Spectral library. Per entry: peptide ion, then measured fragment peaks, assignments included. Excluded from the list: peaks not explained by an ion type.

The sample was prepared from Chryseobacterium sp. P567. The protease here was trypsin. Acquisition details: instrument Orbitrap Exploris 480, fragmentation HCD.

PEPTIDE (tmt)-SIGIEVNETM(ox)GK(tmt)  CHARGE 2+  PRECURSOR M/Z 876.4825
230.170  15 = whole tag
289.207  2 = a1
317.202  10 = b1
376.276  4 = y1
402.291  4 = a2
430.286  6 = b2
433.297  5 = y2
487.308  7 = b3
516.334  3 = y3-CH4SO
572.396  4 = a4
580.332  1 = y3
600.392  6 = b4
617.382  4 = y4-CH4SO
681.380  1 = y4
701.438  1 = a5
729.434  10 = b5
746.422  2 = y5-CH4SO
800.509  1 = a6
828.501  5 = b6
844.484  100 = precursor-CH4SO²⁺
860.466  7 = y6-CH4SO
867.481  3 = precursor-H2O²⁺
914.547  1 = a7
924.460  2 = y6
942.544  5 = b7
959.535  4 = y7-CH4SO
1023.532  1 = y7
1071.588  4 = b8
1088.582  6 = y8-CH4SO
1144.638  1 = a9
1152.575  2 = y8
1172.633  3 = b9
1201.662  1 = y9-CH4SO
1258.682  6 = y10-CH4SO
1322.682  2 = y10
1371.766  2 = y11-CH4SO
Assignment confidence: firm, 99%

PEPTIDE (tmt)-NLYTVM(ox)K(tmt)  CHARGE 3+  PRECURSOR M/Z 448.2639
136.076  99 = Y immonium
173.128  12 = internal TV-CO
201.123  3 = internal TV
230.159  15 = y2-CH4SO²⁺
230.170  34 = whole tag
262.159  4 = y2²⁺
279.694  5 = y3-CH4SO²⁺
311.693  3 = y3²⁺
316.218  5 = a1
344.213  50 = b1
376.276  61 = y1
429.302  25 = a2
457.297  100 = b2
459.313  96 = y2-CH4SO
505.299  2 = y2-H2O
523.311  55 = y2
558.381  23 = y3-CH4SO
592.365  11 = a3
620.359  52 = b3
622.379  10 = y3
659.429  11 = y4-CH4SO
693.414  7 = a4
703.397  35 = b4-H2O
721.407  33 = b4
802.467  3 = b5-H2O
Assignment confidence: firm, 99%

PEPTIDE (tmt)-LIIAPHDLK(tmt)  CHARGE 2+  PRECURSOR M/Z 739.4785
110.071  18 = H immonium
230.170  83 = whole tag
235.119  5 = internal PH
315.259  25 = a1
343.254  65 = b1
350.145  6 = internal PHD
371.226  6 = y4²⁺
376.276  36 = y1
419.753  8 = y5²⁺
428.344  14 = a2
446.261  11 = y6-H2O²⁺
456.338  78 = b2
489.359  67 = y2
495.303  6 = b7²⁺
541.427  8 = a3
569.422  66 = b3
604.386  22 = y3
640.459  67 = b4
741.446  19 = y4
838.497  100 = y5
909.534  41 = y6
989.597  21 = b7
1022.618  30 = y7
1135.701  18 = y8
Assignment confidence: firm, 99%

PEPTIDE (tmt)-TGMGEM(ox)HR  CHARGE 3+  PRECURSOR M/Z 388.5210
110.071  83 = H immonium
112.087  10 = R-NH3 immonium
156.593  18 = y2²⁺
175.119  74 = y1
198.111  17 = y3-CH4SO²⁺
230.110  9 = y3²⁺
230.170  100 = whole tag
295.151  7 = y2-NH3
312.179  52 = y2
331.219  23 = b1
360.244  17 = a2
367.190  26 = precursor-CH4SO³⁺
370.229  9 = b2-H2O
395.216  67 = y3-CH4SO
459.214  15 = y3
491.286  31 = a3
519.281  43 = b3
524.258  22 = y4-CH4SO
548.306  9 = a4
576.301  77 = b4
581.279  70 = y5-CH4SO
645.277  24 = y5
677.350  20 = a5
705.345  28 = b5
Assignment confidence: firm, 98%